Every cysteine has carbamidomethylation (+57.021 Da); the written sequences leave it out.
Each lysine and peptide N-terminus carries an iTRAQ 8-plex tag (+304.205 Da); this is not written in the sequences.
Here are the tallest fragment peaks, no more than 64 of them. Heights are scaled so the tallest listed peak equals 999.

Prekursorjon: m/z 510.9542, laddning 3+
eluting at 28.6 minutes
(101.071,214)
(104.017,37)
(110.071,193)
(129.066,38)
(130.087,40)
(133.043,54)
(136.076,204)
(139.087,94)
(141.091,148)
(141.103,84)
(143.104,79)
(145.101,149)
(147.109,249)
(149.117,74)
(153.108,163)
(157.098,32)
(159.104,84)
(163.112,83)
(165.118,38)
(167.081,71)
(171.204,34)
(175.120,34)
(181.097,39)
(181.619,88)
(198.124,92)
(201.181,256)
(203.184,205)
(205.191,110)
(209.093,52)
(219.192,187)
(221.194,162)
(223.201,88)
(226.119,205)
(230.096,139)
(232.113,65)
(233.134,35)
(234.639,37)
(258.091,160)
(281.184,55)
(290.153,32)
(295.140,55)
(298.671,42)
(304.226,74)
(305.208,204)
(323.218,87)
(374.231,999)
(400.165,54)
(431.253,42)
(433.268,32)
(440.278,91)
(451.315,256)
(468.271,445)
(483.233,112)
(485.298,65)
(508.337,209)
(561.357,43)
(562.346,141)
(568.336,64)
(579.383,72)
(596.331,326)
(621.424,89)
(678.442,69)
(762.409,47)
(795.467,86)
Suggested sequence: YQPCVQK - 0.98
Elemental formula: C54[13C]14H111N17[15N]2O18S; Monoisotopic mass: 1529.8486 Da; Precursor error: -5.1 ppm; Bonds covered: 4 of 6; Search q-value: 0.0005; Order taken from the database: P3-C4, V5-Q6
Identified fragments: immonium Q at 101.071, immonium C(cam) at 133.043, immonium Y at 136.076, tag ion at 305.208, a1 at 440.278, y1 at 451.315, b1 at 468.271, y2-NH3 at 562.346, a2 at 568.336, b2 at 596.331, y3 at 678.442

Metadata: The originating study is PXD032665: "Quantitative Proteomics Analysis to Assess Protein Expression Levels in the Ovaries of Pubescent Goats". Origin (species): Capra hircus. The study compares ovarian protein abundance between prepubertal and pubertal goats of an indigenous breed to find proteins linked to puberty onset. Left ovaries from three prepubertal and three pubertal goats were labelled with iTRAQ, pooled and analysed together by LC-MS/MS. Sample details: strain: Anhui white goat; material: ovary; itraq mix: prepubertal and pubertal ovaries. The digestion used trypsin. The peptides were measured on Q Exactive HF.